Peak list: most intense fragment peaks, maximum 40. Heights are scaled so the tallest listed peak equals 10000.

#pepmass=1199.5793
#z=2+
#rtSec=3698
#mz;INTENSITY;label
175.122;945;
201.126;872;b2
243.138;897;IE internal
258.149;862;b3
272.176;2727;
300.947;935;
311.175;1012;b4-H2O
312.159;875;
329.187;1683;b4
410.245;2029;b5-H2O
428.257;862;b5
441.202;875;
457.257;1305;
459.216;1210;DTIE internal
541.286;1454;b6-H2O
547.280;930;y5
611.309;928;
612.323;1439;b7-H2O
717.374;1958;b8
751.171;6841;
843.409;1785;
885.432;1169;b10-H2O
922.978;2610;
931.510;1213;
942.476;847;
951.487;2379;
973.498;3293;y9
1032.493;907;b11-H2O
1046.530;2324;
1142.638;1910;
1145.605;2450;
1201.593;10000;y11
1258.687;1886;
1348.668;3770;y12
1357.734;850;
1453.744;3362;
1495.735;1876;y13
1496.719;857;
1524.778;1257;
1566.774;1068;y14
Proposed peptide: TVGAVMASDAFFPMPDTIEEAAK, probability 90%
Molecular formula: C106H164N24O35S2
Monoisotopic mass: 2397.1232 Da
Precursor error: +8.7 ppm
Source protein: Bifunctional purine biosynthesis protein PurH (purH, A0A2X0QCJ1)
Residues: 451-473
Measured neutral mass: 2397.144 Da
Order taken from the database: T1-V2, M6-S8, P13-M14, P15-I18, E19-K23

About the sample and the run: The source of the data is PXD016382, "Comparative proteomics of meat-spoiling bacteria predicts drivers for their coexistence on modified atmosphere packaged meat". Sample conditions: material: bacterial cells; medium: meat simulation medium; time: exponential growth phase. The enzyme used for digestion was trypsin. Spectra were recorded on Q Exactive HF-X using HCD fragmentation.